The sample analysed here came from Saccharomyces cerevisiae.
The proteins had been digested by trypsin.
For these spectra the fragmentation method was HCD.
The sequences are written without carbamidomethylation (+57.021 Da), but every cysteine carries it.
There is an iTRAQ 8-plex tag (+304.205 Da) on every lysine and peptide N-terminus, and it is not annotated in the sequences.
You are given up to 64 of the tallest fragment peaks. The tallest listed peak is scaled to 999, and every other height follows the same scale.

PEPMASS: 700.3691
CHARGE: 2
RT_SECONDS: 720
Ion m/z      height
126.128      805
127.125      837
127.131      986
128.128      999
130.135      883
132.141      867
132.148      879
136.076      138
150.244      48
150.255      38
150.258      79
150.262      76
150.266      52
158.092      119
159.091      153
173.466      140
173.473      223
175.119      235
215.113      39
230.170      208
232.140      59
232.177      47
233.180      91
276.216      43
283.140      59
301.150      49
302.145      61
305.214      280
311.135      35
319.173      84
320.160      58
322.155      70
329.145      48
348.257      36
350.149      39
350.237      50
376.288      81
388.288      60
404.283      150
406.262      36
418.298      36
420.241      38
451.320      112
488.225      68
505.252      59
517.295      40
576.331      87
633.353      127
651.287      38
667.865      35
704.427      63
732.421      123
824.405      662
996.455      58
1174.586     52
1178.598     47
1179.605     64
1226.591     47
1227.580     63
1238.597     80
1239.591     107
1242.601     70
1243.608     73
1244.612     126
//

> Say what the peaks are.
175.12 y1 +R
232.14 y2 +G
319.17 y3 +S
505.25 y4 +W
824.41 y7 +GVY
996.46 y9 +GD
404.28 b1 +V
576.33 b3 +GD
633.35 b4 +G
732.42 b5 +V
158.09 y1-NH3
215.11 y2-NH3
302.15 y3-NH3
488.23 y4-NH3
651.29 y5-NH3
376.29 a1
704.43 a5
320.16 internal-GVY
329.15 internal-GDGV
136.08 imm Y
159.09 imm W
305.21 intact tag

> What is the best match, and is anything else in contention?
- VGDGVYWSGR, 99%